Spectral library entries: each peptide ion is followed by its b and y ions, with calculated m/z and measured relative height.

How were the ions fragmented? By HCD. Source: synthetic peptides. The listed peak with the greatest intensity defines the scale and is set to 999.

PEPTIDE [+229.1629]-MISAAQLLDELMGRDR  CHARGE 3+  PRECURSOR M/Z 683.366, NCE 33
175.119 769 y1
317.658 50 y5^2
361.211 290 b1
374.200 340 y6^2
438.721 999 y7^2
474.295 150 b2
496.235 80 y8^2
561.327 80 b3
632.364 569 b4
634.309 40 y5
703.401 629 b5
787.901 160 y14^2
831.460 869 b6
844.443 190 y15^2
876.436 70 y7
937.489 669 b15^2
944.544 330 b7
1104.547 60 y9
1172.655 340 b9
1301.697 70 b10

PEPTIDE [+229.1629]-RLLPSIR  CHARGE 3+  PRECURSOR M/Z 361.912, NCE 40
175.119 999 y1
193.639 939 b1^2
236.648 70 y4^2
250.181 160 b2^2
288.203 130 y2
306.723 260 b3^2
355.250 110 b4^2
375.235 470 y3
386.271 150 b1
398.766 100 b5^2
472.288 939 y4
499.355 40 b2
585.372 110 y5
612.439 50 b3
698.456 140 y6
796.524 30 b5

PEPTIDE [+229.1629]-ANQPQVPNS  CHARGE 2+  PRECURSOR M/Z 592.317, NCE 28
220.093 70 y2
317.146 999 y3
415.250 10 b2
416.214 60 y4
543.309 240 b3
641.325 20 y6
768.420 270 b5
867.489 949 b6